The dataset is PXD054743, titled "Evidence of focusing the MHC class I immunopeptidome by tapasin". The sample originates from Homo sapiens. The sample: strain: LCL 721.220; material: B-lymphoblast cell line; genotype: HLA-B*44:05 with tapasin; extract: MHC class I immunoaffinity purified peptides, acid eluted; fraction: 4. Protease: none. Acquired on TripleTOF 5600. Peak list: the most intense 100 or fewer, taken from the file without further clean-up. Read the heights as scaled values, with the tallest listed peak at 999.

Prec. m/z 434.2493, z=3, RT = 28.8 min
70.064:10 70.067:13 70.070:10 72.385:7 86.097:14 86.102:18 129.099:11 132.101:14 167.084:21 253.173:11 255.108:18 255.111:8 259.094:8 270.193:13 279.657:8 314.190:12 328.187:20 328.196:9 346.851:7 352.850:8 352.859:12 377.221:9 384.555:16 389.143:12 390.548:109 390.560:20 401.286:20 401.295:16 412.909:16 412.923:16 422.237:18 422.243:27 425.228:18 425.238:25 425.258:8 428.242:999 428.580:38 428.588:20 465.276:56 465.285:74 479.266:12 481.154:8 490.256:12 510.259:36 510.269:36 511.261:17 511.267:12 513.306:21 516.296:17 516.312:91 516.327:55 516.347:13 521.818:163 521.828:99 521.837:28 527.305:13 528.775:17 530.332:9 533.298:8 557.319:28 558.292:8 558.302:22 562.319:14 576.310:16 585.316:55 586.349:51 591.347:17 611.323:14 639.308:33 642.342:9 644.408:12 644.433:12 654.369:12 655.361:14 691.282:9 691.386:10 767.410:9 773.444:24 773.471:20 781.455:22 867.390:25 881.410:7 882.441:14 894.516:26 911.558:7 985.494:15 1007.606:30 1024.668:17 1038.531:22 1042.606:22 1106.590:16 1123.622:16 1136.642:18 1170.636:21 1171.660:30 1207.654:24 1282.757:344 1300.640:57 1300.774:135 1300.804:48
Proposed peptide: EELREKDRLL
Match confidence: firm
PTMs: none
Theoretical neutral mass: 1299.7147 Da
Precursor error: +8.8 ppm
Matched intensity: 47%
Bonds covered: 9 of 9
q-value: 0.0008
From protein: THAP domain-containing protein 11 (THAP11, Q96EK4)
Position in protein: 294-303
Species: Homo sapiens
Measured neutral mass: 1299.726 Da
Order not fixed by the main ion series: none
Fragment annotation: 86.097: Imm-L/I, 132.101: y1, 259.094: b2, 270.193: LR internal, 314.190: y5-NH3²⁺, 401.286: y3, 428.242: parent-H2O³⁺, 428.580: parent-H2O³⁺+i, 465.276: y7²⁺, 510.269: b4-H2O, 513.306: y8-NH3²⁺, 516.312: y4, 521.818: y8²⁺, 528.775: b8²⁺, 576.310: b9-H2O²⁺, 585.316: b9²⁺, 586.349: y9²⁺, 639.308: b5-H2O, 644.408: y5, 767.410: b6-H2O, 773.444: y6, 882.441: b7-H2O, 1038.531: b8-H2O, 1171.660: y9